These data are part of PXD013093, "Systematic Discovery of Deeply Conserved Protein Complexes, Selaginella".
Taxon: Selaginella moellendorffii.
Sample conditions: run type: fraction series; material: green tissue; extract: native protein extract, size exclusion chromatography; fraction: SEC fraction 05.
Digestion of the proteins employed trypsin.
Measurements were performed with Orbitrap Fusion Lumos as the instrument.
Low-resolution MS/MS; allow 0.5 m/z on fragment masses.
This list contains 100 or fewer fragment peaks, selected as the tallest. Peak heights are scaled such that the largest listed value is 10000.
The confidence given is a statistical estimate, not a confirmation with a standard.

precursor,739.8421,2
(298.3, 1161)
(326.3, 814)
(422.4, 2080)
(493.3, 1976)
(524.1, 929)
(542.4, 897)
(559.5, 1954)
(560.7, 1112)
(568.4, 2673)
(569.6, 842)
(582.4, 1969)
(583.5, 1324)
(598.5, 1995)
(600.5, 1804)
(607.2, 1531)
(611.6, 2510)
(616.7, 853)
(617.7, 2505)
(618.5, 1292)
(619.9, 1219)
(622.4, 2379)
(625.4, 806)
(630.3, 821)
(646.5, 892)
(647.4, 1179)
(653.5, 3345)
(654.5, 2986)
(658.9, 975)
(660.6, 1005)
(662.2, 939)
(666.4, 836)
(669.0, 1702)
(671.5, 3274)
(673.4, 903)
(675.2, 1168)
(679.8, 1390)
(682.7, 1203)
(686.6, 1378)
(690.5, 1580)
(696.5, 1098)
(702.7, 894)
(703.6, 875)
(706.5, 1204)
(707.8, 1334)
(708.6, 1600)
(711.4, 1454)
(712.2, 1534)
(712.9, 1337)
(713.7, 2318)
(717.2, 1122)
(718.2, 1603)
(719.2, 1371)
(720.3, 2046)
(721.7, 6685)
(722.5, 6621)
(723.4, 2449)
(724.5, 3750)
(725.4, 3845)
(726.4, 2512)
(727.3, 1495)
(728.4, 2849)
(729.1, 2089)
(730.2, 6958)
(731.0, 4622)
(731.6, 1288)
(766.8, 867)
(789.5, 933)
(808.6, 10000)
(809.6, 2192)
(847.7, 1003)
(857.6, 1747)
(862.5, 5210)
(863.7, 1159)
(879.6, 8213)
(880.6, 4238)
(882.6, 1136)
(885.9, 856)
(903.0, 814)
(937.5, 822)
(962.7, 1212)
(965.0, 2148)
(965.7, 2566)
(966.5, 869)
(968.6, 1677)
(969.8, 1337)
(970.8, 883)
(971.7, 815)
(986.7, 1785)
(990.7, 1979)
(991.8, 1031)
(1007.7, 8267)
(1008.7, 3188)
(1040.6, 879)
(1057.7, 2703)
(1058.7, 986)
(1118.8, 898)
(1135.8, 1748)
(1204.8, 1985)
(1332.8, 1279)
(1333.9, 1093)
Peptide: EDVQQAADEAFQK - 0.99
Modified residues: none
Matched intensity: 37%
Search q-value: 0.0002
Precursor neutral mass: 1477.670 Da
Peak annotations:
m/z 808.6: y7
m/z 1007.7: y9
m/z 879.6: y8
m/z 862.5: y8-NH3
m/z 880.6: y8 13C
m/z 725.4: b7-NH3
m/z 724.5: b7-H2O
m/z 653.5: b6-H2O
m/z 671.5: b6
m/z 1008.7: y9 13C
m/z 568.4: y10++
m/z 622.4: y5
m/z 809.6: y7 13C
m/z 422.4: y3
m/z 493.3: y4
m/z 582.4: b5-H2O
m/z 600.5: b5
m/z 1135.8: y10
m/z 1332.8: b12
m/z 863.7: y8-NH3 13C
m/z 1333.9: b12 13C
m/z 326.3: b3-H2O